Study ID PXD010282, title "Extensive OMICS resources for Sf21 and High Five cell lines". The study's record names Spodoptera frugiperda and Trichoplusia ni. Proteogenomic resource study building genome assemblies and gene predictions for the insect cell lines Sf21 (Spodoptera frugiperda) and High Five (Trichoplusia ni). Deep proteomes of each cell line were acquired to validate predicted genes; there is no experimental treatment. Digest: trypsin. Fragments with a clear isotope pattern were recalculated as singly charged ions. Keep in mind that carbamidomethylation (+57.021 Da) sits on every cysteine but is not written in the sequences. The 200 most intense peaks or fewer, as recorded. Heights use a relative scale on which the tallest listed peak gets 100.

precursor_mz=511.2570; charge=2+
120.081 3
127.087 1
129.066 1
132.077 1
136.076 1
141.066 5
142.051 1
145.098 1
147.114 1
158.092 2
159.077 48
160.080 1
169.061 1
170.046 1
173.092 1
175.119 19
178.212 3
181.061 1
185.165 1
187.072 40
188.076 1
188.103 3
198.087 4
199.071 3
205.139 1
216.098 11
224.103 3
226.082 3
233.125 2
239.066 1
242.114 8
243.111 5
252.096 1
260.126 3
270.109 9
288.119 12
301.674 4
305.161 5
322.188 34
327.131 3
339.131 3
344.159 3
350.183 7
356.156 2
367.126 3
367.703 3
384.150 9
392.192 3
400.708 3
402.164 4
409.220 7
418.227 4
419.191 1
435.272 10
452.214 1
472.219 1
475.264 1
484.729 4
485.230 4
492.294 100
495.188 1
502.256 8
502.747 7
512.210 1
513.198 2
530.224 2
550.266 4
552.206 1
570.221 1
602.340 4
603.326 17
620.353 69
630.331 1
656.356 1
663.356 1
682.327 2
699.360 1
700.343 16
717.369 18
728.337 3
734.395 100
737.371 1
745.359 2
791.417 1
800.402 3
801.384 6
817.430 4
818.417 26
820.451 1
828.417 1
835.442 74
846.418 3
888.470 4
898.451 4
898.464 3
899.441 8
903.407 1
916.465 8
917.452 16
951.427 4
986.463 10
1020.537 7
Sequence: DATNQGLFR, 0.99
Theoretical neutral mass: 1020.4989 Da
Precursor error: +0.6 ppm
Explained intensity: 78%
Backbone bonds with an ion: 7 of 8
Source protein: Trifunctional enzyme subunit alpha, mitochondrial (LOC113493488, A0A7E5VG73)
Residues: 389-397
Protein's organism: Trichoplusia ni
Stretches of unproven order: D1-A2
Fragment ions: y1 +R 175.119; y2 +F 322.188; y3 +L 435.272; y4 +G 492.294; y5 +Q 620.353; y6 +N 734.395; y6^2 367.703; y7 +T 835.442; y7^2 418.227; b2 +DA 187.072; b3 +T 288.119; b4 +N 402.164; b5 +Q 530.224; y1-17 158.092; y2-17 305.161; y4-17 475.264; y5-17 603.326; y6-17 717.369; y7-18 817.430; y7-17 818.417; y7-18^2 409.220; y8-18 888.470; b2-18 169.061; b3-18 270.109; b4-18 384.150; b5-17 513.198; b6-17 570.221; a2 159.077; a3 260.126; parent-18^2 502.256; parent-17^2 502.747; int. AT-28 145.098; int. AT 173.092; int. TN-28 188.103; int. TN-18 198.087; int. TN 216.098; int. NQ 243.111; int. TNQ 344.159; immonium F 120.081; a2 iso1 160.080; b2 iso1 188.076